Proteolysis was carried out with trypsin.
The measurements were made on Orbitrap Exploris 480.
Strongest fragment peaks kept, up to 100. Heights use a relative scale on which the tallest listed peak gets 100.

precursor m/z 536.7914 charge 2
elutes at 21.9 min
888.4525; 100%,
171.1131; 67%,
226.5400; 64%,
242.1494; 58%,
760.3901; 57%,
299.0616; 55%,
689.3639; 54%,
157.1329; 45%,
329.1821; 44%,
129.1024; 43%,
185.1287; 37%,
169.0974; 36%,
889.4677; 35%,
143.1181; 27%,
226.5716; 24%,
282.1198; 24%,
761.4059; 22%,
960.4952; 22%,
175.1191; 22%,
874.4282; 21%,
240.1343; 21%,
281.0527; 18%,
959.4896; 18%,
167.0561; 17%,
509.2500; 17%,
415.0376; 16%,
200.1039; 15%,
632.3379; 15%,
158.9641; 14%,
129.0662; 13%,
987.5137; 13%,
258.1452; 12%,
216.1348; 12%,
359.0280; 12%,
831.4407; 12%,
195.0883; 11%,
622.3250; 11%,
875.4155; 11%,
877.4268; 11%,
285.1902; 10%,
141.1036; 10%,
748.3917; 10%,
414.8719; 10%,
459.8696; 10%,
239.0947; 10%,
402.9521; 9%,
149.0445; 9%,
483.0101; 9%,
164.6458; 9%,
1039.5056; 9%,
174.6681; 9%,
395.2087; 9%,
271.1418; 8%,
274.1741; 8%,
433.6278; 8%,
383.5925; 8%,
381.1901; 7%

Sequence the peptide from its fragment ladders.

The neutral mass of the precursor (m/z 536.7914, 2+) is 1071.568 Da.

Reading the y ions from the C-terminus, with water plus a proton (19.018) as the start:
y1 175.1191: +156.1013 = R
y ion 632.3379: +457.2188 = a gap, left open
y ion 689.3639: +57.0260 = G
y ion 760.3901: +71.0262 = A
y ion 831.4407: +71.0506 = A
y ion 888.4525: +57.0118 = G
y ion 959.4896: +71.0371 = A
Subtracting the last y ion from MH+: 113.09 = L/I

Starting from a proton (1.007), the b series reads from the N-terminus:
b2 185.1287: +184.1214 = possibly A + L/I
b3 242.1494: +57.0207 = G

Reading, N- to C-terminus: LAGAAG(457.2188 Da)R (unresolved stretches are given as masses). Leu and Ile weigh the same, so both are written L.

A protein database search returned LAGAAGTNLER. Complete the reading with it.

TNLE accounts for the 457.2188 gap (calc. 457.217).
The whole peptide comes to 1071.567 Da, against 1071.568 measured.

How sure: confident, 99%
Peak identities: 157.1329 [a2] | 175.1191 [y1] | 185.1287 [b2] | 200.1039 [internal AGA] | 242.1494 [b3] | 271.1418 [internal AGAA] | 329.1821 [internal TNL] | 632.3379 [y5] | 689.3639 [y6] | 760.3901 [y7] | 831.4407 [y8] | 888.4525 [y9] | 959.4896 [y10]